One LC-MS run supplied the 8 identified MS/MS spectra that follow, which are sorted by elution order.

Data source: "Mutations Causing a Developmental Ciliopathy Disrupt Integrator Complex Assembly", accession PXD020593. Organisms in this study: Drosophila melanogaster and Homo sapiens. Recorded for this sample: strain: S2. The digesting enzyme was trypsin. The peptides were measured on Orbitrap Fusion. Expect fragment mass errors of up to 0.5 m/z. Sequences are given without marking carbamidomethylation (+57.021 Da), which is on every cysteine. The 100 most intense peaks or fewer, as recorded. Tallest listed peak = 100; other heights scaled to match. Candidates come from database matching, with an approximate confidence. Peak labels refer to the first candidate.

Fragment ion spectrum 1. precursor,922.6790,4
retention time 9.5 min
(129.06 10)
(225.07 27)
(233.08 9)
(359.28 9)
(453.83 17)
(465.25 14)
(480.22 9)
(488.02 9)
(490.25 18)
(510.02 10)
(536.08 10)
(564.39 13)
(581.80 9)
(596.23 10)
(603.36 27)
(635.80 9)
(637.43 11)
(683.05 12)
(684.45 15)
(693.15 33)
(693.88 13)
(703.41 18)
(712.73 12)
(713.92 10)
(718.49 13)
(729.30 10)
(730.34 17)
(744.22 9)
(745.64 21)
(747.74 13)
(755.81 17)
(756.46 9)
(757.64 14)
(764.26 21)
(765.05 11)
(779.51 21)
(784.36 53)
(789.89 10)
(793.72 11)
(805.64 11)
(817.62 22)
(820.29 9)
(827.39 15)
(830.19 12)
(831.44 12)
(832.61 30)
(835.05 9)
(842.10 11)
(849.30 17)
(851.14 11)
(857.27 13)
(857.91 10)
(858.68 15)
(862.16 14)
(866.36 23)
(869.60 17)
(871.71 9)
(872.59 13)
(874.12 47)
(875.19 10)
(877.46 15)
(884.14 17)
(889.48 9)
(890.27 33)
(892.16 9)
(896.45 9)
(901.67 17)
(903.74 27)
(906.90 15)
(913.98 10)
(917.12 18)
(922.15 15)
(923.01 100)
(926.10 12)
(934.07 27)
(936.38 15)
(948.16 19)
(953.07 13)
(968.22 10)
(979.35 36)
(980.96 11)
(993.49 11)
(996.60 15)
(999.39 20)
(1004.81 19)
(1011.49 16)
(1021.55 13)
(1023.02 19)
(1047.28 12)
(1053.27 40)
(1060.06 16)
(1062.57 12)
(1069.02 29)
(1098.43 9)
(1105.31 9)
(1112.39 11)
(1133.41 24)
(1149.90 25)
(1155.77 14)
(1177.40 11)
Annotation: 465.25 [y5]; 693.15 [y8]; 764.26 [y9]; 892.16 [y10]; 979.35 [y11]; 832.61 [y26+++]; 225.07 [b2]; 453.83 [b9++]; 1004.81 [b20++]; 1069.02 [b21++]; 1133.41 [b22++]; 755.81 [b22+++]; 999.39 [b30+++]; 129.06 [y1-H2O]; 890.27 [b18++ or y28+++]
Leading candidate: SHGGRPLSNLSSTSSSSHTQQQSSAAQSQAGGNSGSSK, 0.90

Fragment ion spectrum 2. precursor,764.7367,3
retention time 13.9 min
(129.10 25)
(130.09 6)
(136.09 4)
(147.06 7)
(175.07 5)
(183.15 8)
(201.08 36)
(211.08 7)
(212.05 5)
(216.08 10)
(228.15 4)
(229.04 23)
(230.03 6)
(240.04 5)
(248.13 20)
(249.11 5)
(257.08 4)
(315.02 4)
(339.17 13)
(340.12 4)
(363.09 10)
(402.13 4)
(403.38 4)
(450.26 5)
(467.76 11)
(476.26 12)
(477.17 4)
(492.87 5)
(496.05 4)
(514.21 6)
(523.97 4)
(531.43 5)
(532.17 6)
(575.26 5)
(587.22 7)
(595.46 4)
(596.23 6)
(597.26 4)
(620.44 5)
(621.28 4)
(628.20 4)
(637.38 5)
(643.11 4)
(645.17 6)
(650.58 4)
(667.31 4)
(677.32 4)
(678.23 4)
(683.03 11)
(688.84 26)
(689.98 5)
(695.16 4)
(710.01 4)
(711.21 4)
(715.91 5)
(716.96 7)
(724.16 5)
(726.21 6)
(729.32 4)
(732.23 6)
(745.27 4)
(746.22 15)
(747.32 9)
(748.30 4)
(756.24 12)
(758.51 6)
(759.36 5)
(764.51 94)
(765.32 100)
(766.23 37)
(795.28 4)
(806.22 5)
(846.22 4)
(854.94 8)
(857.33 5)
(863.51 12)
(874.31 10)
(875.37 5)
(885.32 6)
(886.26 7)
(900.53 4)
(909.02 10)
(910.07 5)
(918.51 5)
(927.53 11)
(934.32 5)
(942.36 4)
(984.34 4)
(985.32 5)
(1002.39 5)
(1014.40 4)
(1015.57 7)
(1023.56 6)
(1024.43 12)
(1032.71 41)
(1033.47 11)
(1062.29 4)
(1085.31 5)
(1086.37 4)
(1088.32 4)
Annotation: 147.06 [y1]; 248.13 [y2]; 363.09 [y3]; 476.26 [y4]; 575.26 [y5]; 746.22 [y7]; 874.31 [y8]; 1002.39 [y9]; 863.51 [y15++]; 927.53 [y16++]; 1032.71 [y18++]; 688.84 [y18+++]; 229.04 [b2]; 710.01 [b12++]; 909.02 [b16++]; 129.10 [y1-H2O]; 201.08 [a2]; 477.17 [y4 M+1]; 747.32 [y7 M+1]; 875.37 [y8 M+1]
Leading candidate: VEPLKPNQQQQQQGNVIDTK, 0.99

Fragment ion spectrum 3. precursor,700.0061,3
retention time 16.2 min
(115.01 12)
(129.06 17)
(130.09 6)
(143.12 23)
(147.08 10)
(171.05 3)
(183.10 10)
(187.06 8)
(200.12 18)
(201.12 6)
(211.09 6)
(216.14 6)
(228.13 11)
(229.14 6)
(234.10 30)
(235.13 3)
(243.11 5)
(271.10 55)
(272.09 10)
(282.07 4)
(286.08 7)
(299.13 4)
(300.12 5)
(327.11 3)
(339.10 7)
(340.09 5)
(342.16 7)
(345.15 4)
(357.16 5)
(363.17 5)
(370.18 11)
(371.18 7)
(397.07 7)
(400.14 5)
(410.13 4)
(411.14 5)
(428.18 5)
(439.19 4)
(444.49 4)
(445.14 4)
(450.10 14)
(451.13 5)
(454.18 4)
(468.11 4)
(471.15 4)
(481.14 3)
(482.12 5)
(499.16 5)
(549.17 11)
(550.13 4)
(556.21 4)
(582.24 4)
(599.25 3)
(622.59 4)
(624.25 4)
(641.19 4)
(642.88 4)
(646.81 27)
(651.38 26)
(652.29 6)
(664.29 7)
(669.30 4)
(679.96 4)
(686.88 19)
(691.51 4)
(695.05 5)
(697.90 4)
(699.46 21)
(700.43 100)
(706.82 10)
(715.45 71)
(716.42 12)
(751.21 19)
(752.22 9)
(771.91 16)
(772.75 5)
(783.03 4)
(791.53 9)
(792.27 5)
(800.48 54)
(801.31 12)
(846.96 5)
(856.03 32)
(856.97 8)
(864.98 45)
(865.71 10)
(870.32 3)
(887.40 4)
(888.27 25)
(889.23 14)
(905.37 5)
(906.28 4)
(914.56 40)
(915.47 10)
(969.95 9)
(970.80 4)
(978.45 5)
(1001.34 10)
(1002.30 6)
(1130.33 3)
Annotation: 147.08 [y1]; 234.10 [y2]; 363.17 [y3]; 450.10 [y4]; 549.17 [y5]; 664.29 [y6]; 751.21 [y7]; 888.27 [y8]; 1001.34 [y9]; 651.38 [y12++]; 686.88 [y13++]; 715.45 [y14++]; 771.91 [y15++]; 800.48 [y16++]; 864.98 [y17++]; 914.56 [y18++]; 978.45 [y19++]; 143.12 [b2]; 271.10 [b3]; 370.18 [b4]; 499.16 [b5]; 556.21 [b6]; 669.30 [b7]; 129.06 [y1-H2O]; 216.14 [y2-H2O]; 345.15 [y3-H2O]; 870.32 [y8-H2O]; 791.53 [y16-H2O++]; 856.03 [y17-H2O++]; 115.01 [a2]; 243.11 [a3]; 342.16 [a4]; 451.13 [y4 M+1]; 550.13 [y5 M+1]; 752.22 [y7 M+1]; 889.23 [y8 M+1]; 1002.30 [y9 M+1]
Leading candidate: AAQVEGLGAGNELHSDVSESK, 0.99

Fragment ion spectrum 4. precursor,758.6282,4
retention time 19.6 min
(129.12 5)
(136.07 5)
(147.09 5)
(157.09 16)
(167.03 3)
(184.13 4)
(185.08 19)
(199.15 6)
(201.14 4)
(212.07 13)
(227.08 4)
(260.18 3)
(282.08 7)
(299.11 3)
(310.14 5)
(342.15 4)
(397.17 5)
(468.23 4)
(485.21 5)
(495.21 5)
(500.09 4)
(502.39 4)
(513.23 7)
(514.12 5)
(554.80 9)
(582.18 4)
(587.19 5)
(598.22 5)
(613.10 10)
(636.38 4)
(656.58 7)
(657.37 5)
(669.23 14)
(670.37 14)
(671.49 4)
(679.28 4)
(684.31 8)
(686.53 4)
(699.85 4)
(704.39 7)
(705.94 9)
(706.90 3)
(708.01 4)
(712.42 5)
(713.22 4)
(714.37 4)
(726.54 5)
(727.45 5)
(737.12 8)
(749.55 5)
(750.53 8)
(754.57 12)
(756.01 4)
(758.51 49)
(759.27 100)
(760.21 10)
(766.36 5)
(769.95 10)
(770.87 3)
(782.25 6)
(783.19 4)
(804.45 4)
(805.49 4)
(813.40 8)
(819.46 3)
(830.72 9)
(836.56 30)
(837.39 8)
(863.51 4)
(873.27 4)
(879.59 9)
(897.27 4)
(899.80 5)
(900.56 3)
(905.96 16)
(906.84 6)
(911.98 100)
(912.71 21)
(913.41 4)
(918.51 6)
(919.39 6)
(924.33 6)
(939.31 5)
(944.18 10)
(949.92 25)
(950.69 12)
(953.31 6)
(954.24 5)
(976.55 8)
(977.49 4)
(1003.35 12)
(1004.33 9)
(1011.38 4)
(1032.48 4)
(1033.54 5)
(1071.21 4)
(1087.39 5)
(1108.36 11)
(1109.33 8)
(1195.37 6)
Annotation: 147.09 [y1]; 310.14 [y2]; 397.17 [y3]; 468.23 [y4]; 582.18 [y5]; 669.23 [y6]; 782.25 [y7]; 897.27 [y8]; 1011.38 [y9]; 1108.36 [y10]; 554.80 [y10++]; 1195.37 [y11]; 836.56 [y23+++]; 911.98 [y25+++]; 949.92 [y26+++]; 185.08 [b2]; 299.11 [b3]; 819.46 [b15++]; 613.10 [b17+++]; 167.03 [b2-H2O]; 157.09 [a2]; 136.07 [immonium Y]; 783.19 [y7 M+1]; 1109.33 [y10 M+1]
Leading candidate: SPNPEPLRPIDNIGHAQSPNDISNASYK, 0.99

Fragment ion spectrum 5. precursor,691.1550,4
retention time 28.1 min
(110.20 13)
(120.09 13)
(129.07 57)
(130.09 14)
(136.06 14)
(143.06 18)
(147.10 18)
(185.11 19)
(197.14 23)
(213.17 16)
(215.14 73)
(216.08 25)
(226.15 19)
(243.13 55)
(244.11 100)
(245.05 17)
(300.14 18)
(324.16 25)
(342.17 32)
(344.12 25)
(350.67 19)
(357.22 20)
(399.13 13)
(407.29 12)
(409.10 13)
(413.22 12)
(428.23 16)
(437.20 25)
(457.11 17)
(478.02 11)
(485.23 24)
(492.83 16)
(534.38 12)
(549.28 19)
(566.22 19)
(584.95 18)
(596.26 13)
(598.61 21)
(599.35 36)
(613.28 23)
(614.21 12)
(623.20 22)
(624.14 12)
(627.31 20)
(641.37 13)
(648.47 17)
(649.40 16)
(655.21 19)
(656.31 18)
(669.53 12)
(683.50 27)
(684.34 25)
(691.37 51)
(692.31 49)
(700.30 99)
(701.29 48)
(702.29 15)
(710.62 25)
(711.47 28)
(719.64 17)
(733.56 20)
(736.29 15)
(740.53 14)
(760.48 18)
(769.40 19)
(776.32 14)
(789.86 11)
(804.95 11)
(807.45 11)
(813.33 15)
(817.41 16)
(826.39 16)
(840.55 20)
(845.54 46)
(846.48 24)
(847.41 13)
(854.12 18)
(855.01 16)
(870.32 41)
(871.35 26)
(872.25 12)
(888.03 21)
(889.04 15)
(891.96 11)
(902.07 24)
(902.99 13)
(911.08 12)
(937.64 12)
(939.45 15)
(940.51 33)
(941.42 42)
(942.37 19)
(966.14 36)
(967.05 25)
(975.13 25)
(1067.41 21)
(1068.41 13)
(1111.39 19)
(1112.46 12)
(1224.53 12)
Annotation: 147.10 [y1]; 244.11 [y2]; 357.22 [y3]; 485.23 [y4]; 613.28 [y5]; 700.30 [y6]; 813.33 [y7]; 407.29 [y7++]; 870.32 [y8]; 941.42 [y9]; 1224.53 [y12]; 891.96 [y17++]; 940.51 [y18++]; 342.17 [b3]; 641.37 [b6]; 769.40 [b14++]; 826.39 [b15++]; 911.08 [b17++]; 975.13 [b19++]; 129.07 [y1-H2O]; 596.26 [y5-NH3]; 324.16 [b3-H2O]; 437.20 [b4-H2O]; 566.22 [b5-H2O]; 845.54 [b16-H2O++]; 966.14 [b19-H2O++]; 215.14 [a2]; 243.13 [b2 or y4++]; 614.21 [y5 M+1]; 701.29 [y6 M+1]; 871.35 [y8 M+1]; 942.37 [y9 M+1]
Leading candidate: ELVIEGIKPPPQHVLGLAGLSQQLPK, 0.99

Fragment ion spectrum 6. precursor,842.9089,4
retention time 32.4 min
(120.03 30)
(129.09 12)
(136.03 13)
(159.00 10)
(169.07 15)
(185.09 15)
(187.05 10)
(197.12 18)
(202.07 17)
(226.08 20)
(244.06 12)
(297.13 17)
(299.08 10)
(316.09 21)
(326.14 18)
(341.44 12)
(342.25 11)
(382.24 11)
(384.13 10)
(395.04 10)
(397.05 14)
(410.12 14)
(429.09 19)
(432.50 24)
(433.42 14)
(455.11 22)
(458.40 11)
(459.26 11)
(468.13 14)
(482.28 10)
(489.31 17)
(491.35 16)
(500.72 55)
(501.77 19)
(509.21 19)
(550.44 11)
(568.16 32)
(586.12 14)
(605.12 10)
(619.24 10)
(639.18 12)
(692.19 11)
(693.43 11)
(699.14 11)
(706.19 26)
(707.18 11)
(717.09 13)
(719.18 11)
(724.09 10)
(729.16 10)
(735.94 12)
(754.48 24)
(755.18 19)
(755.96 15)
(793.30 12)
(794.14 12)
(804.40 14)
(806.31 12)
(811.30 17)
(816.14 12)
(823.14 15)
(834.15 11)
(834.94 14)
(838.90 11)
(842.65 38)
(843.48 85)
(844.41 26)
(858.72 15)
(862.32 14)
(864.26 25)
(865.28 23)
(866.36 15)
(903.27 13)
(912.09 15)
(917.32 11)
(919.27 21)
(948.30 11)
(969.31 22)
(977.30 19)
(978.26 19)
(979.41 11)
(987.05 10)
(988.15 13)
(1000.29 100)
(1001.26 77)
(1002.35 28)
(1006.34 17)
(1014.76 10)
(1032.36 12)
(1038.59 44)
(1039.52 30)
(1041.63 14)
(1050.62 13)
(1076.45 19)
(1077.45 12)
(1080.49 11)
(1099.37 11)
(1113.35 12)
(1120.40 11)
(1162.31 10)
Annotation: 468.13 [y4]; 729.16 [y7]; 816.14 [y8]; 903.27 [y9]; 1000.29 [y10]; 500.72 [y10++]; 1099.37 [y11]; 811.30 [y16++]; 1038.59 [y20++]; 717.09 [b8]; 864.26 [b9]; 978.26 [b10]; 586.12 [b7-H2O]; 699.14 [b8-H2O]; 1162.31 [b12-H2O]; 120.03 [immonium F]; 1001.26 [y10 M+1]
Leading candidate: SSDGADALFNDSLPVEELPQALVPSSSSSPHSK, 0.90

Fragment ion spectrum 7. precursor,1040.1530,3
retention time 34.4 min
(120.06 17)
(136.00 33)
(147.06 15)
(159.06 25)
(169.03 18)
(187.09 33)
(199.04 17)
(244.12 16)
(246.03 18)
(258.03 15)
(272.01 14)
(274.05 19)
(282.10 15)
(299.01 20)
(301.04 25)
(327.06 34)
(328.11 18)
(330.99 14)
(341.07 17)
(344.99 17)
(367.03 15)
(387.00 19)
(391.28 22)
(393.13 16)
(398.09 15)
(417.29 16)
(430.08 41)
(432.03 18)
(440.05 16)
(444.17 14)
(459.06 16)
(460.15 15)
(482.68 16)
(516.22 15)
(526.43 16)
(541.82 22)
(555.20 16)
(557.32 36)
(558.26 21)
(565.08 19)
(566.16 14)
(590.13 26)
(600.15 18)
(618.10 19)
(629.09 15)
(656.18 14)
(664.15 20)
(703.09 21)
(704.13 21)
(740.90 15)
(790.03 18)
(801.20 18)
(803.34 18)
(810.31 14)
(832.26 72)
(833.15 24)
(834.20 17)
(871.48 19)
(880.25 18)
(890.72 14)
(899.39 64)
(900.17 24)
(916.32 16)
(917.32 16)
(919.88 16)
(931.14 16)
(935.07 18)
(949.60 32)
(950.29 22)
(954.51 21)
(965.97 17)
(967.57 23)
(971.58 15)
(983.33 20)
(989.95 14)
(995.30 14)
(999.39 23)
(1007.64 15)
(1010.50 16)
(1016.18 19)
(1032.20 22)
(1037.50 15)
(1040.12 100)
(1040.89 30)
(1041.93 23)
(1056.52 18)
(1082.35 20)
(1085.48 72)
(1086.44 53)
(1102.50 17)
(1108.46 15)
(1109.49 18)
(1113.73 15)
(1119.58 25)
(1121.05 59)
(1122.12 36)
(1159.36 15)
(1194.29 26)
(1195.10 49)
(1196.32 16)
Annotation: 147.06 [y1]; 565.08 [y4]; 664.15 [y5]; 832.26 [y7]; 1082.35 [y9]; 541.82 [y9++]; 899.39 [y15++]; 950.29 [y16++]; 999.39 [y17++]; 1085.48 [y19++]; 1121.05 [y20++]; 1194.29 [y21++]; 187.09 [b2]; 344.99 [b4]; 618.10 [b6]; 169.03 [b2-H2O]; 327.06 [b4-H2O]; 159.06 [a2]; 600.15 [b6-H2O or y15+++]; 120.06 [immonium F]; 833.15 [y7 M+1]
Leading candidate: GETGICIFAGDVTPVDIMCHLPAVCEEK, 0.99

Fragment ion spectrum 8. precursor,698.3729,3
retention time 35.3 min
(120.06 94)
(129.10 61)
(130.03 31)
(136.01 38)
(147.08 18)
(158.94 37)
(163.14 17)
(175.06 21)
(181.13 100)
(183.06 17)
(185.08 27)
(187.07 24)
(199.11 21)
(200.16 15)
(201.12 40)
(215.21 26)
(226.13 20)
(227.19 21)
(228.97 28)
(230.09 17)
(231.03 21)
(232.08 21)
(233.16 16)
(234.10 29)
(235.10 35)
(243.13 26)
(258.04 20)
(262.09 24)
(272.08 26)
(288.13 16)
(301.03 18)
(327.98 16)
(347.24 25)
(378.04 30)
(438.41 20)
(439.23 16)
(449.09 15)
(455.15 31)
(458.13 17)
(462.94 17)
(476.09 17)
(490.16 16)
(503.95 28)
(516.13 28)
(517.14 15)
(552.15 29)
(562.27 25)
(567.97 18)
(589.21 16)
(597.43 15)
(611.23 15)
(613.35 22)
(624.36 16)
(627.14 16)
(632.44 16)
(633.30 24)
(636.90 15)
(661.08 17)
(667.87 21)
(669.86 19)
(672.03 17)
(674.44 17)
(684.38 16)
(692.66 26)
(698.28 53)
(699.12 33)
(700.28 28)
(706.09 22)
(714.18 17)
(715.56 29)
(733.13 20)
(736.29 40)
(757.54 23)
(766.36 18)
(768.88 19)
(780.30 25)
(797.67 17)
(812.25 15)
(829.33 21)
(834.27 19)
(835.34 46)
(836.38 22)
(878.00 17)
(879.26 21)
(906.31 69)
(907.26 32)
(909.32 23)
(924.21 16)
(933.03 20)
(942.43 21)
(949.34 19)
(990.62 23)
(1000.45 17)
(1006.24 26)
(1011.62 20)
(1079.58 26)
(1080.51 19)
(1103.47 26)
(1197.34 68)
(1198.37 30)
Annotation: 175.06 [y1]; 288.13 [y2]; 516.13 [y4]; 829.33 [y7]; 942.43 [y8]; 933.03 [y16++]; 990.62 [y17++]; 228.97 [b2]; 766.36 [b7]; 201.12 [a2]; 611.23 [b6-H2O or y5-H2O]; 733.13 [y12++ or b13++]; 158.94 [immonium W]
Leading candidate: IDSLAEHWQALEALVELR, 0.95